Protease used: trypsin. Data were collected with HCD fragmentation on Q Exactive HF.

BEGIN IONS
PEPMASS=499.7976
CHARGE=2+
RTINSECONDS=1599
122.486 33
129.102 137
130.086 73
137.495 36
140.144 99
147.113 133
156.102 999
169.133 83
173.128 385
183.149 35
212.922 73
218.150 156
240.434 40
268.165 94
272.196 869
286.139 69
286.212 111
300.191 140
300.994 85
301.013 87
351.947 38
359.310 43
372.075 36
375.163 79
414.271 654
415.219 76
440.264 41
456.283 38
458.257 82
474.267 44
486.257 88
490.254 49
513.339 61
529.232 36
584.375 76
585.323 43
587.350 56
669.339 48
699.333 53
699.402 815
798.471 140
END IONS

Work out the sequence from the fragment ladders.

The precursor has m/z 499.7976 and charge 2+, which gives a neutral mass of 997.581 Da.

Series: y; read from: C-terminus; start: water plus a proton (19.018):
y1 147.113: +128.095 = K
y2 218.150: +71.037 = A
y4 414.271: +196.121 = a gap, perhaps P + V
y5 513.339: +99.068 = V
y6 584.375: +71.036 = A
y7 699.402: +115.027 = D
y8 798.471: +99.069 = V
Last y ion to whole peptide (MH+): 200.12 = a gap, perhaps L/I + S, or T + V

b series, N-terminal end first, starting from the mass of a proton (1.007):
b(n) 300.191: +299.184 = an unread stretch
b(n) 415.219: +115.028 = D
b(n) 486.257: +71.038 = A
b(n) 585.323: +99.066 = V

Together the steps give {200.12}VDAV{196.121}AK, with each open stretch written as its mass.

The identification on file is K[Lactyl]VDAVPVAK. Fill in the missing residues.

200.12 = K[Lactyl] (calculated 200.116)
196.121 = PV (calculated 196.121)
Calculated mass 997.581 Da; observed 997.581 Da.

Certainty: fairly high
What each peak is: {"y1-H2O": 129.102, "y1-NH3": 130.086, "y1": 147.113, "a1": 173.128, "y2": 218.150, "internal AVP": 268.165, "a2": 272.196, "internal VDA": 286.139, "b2": 300.191, "y4": 414.271, "b3": 415.219, "b4": 486.257, "y5": 513.339, "y6": 584.375, "b5": 585.323, "y7": 699.402, "y8": 798.471}